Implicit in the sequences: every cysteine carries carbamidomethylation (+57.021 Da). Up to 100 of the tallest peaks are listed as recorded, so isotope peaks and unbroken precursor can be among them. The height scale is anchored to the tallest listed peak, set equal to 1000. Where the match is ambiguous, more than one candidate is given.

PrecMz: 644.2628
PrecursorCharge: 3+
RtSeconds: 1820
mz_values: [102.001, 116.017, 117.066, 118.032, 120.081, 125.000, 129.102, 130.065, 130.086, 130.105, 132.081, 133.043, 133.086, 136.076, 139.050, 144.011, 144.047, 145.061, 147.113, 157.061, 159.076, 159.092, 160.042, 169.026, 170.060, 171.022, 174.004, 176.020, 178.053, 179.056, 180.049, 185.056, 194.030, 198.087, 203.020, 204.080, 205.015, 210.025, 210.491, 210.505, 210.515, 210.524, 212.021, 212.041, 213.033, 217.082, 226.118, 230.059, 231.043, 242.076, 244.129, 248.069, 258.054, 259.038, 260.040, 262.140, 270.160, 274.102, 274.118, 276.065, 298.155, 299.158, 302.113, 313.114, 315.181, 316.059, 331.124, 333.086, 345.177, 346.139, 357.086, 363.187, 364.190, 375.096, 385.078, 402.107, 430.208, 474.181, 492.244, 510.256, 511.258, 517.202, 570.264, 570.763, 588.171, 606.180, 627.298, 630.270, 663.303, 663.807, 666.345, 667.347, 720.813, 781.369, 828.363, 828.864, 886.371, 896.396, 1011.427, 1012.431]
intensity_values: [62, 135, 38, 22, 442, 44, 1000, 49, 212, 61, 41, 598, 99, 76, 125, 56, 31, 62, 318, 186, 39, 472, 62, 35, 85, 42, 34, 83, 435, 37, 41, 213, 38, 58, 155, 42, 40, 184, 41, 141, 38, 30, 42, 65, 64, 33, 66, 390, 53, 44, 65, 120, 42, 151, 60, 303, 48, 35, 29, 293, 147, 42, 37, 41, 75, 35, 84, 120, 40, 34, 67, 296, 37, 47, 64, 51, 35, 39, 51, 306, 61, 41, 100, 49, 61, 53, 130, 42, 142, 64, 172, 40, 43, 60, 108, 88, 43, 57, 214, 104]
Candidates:
1) CDGSADWKDDDGVFTDK [99%]
Modifications: only the fixed ones
Formula: C80H115N21O33S
Share of listed intensity explained: 60%
Bond coverage: 13 of 16
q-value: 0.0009
Observed mass: 1929.767 Da
Peaks accounted for: 129.102 (y1-H2O); 133.043 (a1); 159.092 (imm. W); 120.081 (imm. F); 147.113 (y1); 510.256 (y4); 262.140 (y2); 363.187 (y3); 276.065 (b2); 1011.427 (y9); 130.086 (y1-NH3); 666.345 (y6); 663.303 (y11^2); 248.069 (a2); 333.086 (b3); 828.363 (y15^2); 1012.431 (y9 M+1); 570.264 (y10^2); 828.864 (y15^2 M+1); 331.124 (internal DGSA); 315.181 (internal WK); 244.129 (y2-H2O); 663.807 (y11^2 M+1); 145.061 (internal GS); 511.258 (y4 M+1); 588.171 (b6-H2O); 130.105 (y1-H2O M+1); 781.369 (y7); 896.396 (y8); 606.180 (b6); 402.107 (b4-H2O); 492.244 (y4-H2O); 570.763 (y10^2 M+1); 720.813 (y12^2); 258.054 (b2-H2O); 345.177 (y3-H2O); 667.347 (y6 M+1); 474.181 (internal KDDD); 159.076 (internal SA); 117.066 (internal GS-CO); 364.190 (y3 M+1); 302.113 (internal DW); 274.102 (internal SAD); 430.208 (internal DWK); 217.082 (internal TD); 274.118 (internal DW-CO)

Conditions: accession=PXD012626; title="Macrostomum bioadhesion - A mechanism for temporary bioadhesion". The sample was prepared from Macrostomum lignano. The enzyme used for digestion was trypsin. Instrument: Q Exactive, HCD.